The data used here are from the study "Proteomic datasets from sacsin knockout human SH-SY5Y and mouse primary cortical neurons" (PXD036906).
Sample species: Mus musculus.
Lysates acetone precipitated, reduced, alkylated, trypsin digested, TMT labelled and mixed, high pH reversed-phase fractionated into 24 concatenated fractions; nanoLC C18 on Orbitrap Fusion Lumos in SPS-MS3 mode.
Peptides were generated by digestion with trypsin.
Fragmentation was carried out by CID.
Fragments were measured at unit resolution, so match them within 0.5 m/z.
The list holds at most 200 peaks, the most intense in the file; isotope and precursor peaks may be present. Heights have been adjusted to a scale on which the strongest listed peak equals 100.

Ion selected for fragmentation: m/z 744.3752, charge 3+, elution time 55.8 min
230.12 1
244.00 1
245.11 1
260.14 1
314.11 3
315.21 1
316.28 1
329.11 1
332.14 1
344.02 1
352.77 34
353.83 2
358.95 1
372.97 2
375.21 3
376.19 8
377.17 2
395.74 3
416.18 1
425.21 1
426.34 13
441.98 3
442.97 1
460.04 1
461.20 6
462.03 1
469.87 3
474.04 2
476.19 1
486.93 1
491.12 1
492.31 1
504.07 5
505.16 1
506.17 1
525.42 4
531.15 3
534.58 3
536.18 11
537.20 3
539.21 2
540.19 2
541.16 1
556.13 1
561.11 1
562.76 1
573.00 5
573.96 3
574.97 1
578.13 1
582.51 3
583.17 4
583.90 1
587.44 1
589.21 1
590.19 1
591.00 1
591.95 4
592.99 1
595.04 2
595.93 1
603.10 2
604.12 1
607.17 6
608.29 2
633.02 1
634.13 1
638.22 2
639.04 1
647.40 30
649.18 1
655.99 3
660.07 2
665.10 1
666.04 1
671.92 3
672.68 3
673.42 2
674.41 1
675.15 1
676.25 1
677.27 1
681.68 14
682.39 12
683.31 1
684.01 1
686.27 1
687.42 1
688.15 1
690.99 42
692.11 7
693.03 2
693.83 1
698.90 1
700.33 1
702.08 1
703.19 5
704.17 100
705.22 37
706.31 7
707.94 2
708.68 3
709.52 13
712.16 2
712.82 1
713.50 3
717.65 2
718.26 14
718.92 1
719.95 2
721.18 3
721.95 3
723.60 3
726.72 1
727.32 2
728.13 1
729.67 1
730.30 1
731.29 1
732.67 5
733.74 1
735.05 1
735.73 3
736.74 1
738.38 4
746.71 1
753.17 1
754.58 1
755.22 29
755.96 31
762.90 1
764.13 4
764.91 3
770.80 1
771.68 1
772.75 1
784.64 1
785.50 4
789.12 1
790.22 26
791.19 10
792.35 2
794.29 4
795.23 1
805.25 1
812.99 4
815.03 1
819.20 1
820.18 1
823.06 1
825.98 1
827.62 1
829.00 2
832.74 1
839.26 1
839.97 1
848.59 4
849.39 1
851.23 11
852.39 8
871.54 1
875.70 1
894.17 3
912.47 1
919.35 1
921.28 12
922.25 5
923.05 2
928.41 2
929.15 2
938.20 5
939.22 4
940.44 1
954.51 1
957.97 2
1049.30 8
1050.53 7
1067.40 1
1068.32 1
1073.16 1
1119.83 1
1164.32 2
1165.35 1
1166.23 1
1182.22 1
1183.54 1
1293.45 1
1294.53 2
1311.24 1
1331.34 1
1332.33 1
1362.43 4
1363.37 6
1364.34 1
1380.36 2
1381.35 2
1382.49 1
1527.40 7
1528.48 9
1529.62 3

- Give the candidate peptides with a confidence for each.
  1. [TMT6plex]-SSSTVVMQDESFPAC[Carbamidomethyl]K[TMT6plex] 0.99

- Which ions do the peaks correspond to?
  704.17  y4
690.99  b11^2+
705.22  y4 isotope
352.77  y4^2+
647.40  b10^2+
755.22  b12-H2O^2+
790.22  b6
681.68  b11-H2O^2+
426.34  y5^2+
921.28  b7
851.23  y5
536.18  y2
791.19  b6 isotope
1049.30  b8
376.19  y1
852.39  y5 isotope
607.17  y3
1363.37  b11-NH3
938.20  y6
922.25  b7 isotope
1362.43  b11-H2O
764.13  b12^2+
721.18  y10^2+
537.20  y2 isotope
1380.36  b11
928.41  b15^2+
1164.32  b9
377.17  y1 isotope
608.29  y3 isotope
1381.35  b11 isotope
1165.35  b9 isotope
1364.34  b11-NH3 isotope

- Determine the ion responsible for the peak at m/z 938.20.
  The annotation at m/z 938.20 is y6, which stands for the last 6 residues (SFPACK), charge 1+.

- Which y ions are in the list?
  y1, y2, y3, y4, y5, y6 and y10.

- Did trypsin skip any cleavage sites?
  No.